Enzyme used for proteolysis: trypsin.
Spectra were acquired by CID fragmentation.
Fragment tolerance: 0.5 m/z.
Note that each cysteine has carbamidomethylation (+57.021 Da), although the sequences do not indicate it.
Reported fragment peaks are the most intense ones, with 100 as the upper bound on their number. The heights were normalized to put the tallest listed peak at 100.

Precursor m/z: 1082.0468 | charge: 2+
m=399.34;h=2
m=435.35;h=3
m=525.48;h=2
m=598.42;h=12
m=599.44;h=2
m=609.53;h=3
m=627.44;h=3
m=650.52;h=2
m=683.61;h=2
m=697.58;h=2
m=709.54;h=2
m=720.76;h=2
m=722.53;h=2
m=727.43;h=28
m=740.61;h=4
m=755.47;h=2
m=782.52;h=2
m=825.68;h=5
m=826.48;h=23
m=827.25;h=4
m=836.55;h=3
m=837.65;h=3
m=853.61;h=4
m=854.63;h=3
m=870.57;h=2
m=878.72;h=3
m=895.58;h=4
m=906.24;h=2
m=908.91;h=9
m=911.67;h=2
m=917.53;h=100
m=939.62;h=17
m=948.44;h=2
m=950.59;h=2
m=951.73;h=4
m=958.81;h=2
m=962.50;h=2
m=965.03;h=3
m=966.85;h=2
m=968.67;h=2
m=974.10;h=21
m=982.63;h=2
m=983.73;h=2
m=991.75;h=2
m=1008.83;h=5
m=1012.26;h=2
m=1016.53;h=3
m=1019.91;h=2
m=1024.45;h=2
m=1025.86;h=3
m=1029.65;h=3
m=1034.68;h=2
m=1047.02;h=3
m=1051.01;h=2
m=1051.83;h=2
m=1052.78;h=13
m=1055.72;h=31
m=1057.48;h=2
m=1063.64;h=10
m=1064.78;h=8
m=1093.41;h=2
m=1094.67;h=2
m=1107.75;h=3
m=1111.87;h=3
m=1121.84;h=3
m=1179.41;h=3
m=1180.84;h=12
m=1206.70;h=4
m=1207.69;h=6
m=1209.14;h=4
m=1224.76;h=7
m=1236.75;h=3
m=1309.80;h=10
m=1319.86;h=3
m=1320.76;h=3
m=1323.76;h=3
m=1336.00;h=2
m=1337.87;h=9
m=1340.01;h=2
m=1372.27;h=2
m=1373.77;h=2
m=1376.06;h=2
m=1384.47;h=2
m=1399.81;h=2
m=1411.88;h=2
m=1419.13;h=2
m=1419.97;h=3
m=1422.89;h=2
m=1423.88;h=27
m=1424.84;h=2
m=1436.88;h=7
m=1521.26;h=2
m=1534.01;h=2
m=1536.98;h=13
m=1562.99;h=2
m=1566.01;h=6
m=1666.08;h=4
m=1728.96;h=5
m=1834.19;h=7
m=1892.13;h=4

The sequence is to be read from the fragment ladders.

For the precursor at m/z 1082.0468 in charge state 2+, the neutral mass is 2162.079 Da.

Series: y; read from: C-terminus; start: water plus a proton (19.018):
y 435.35: +416.33 = residues left unassigned
y 598.42: +163.07 = Y
y 727.43: +129.01 = E
y 826.48: +99.05 = V
y 939.62: +113.14 = L/I
y 1052.78: +113.16 = L/I
y 1180.84: +128.06 = K/Q
y 1309.80: +128.96 = E
y 1423.88: +114.08 = N
y 1536.98: +113.10 = L/I
y 1666.08: +129.10 = E
y 1834.19: +168.11 = perhaps A + P (order unknown)
From the last y ion to the intact peptide (MH+): 328.90 = residues left unassigned

In the b series, reading runs from the N-terminus and begins at a proton (1.007):
b 627.44: +626.43 = residues left unassigned
b 740.61: +113.17 = L/I
b 1224.76: +484.15 = residues left unassigned
b 1337.87: +113.11 = L/I
b 1436.88: +99.01 = V
b 1566.01: +129.13 = E
b 1728.96: +162.95 = Y
b 1892.13: +163.17 = Y
From the final b ion to the whole peptide (MH+ minus water): 252.95 = perhaps P + R (order unknown)

That gives [gap 328.90][gap 168.11]ELNE(K/Q)LLVEYY[gap 252.95]; these steps do not settle the rest. L is written for L/I.

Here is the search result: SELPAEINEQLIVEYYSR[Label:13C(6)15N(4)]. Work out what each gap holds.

Gap 328.90 -> SEL (329.159)
Gap 168.11 -> PA (168.090)
Gap 252.95 -> SR[Label:13C(6)15N(4)] (253.141)
Peptide mass: 2162.077 Da (calculated).

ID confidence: 99%
Fragment assignments:
435.35: y3
598.42: y4
609.53: b6-H2O
627.44: b6
709.54: y5-H2O
722.53: b7-H2O
727.43: y5
740.61: b7
826.48: y6
836.55: b8-H2O
917.53: y15 2+
939.62: y7
974.10: y16 2+
1052.78: y8
1180.84: y9
1206.70: b11-H2O
1207.69: b11-NH3
1224.76: b11
1309.80: y10
1319.86: b12-H2O
1337.87: b12
1419.97: b13-NH3
1423.88: y11
1424.84: y11 iso1
1436.88: b13
1536.98: y12
1566.01: b14
1666.08: y13
1728.96: b15
1834.19: y15
1892.13: b16